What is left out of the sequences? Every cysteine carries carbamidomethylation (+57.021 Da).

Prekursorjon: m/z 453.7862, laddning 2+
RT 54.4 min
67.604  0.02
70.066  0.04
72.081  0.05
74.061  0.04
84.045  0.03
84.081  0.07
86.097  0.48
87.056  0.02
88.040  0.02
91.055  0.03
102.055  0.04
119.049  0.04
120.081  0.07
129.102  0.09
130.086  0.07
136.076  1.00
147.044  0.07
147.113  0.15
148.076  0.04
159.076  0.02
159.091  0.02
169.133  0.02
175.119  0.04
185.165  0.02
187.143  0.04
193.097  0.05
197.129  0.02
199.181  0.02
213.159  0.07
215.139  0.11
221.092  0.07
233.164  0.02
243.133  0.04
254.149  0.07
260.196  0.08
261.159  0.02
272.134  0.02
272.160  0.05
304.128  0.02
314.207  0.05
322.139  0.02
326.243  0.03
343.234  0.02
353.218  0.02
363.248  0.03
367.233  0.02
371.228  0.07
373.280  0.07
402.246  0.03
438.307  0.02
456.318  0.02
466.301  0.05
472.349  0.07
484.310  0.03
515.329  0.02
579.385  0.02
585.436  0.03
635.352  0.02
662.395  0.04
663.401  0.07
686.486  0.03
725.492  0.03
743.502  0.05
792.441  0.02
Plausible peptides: {"YGTLVLLK": "almost certain, 99%"}
Modified residues: none
Chemical formula: C44H75N9O11
Matched intensity: 75%
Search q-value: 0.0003
Observed mass: 905.558 Da
Residues whose order the peaks leave open: none
Peak assignments: y1 = 147.113; y2 = 260.196; y3 = 373.280; y4 = 472.349; y5 = 585.436; y6 = 686.486; y7 = 743.502; b2 = 221.092; b3 = 322.139; y1-H2O = 129.102; y1-NH3 = 130.086; y7-H2O = 725.492; y7-H2O++ = 363.248; b3-H2O = 304.128; a2 = 193.097; GT internal = 159.076; LV-CO internal = 185.165; TL-CO internal = 187.143; TL-H2O internal = 197.129; LV internal = 213.159; TL internal = 215.139; GTL-H2O internal = 254.149; GTL internal = 272.160; TLV internal = 314.207; LVL internal = 326.243; GTLV internal = 371.228; imm V = 72.081; imm T = 74.061; imm K-NH3 = 84.081; imm L/I = 86.097; imm Y = 136.076

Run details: Proteolysis was carried out with trypsin. Spectra were recorded on Q Exactive using HCD fragmentation.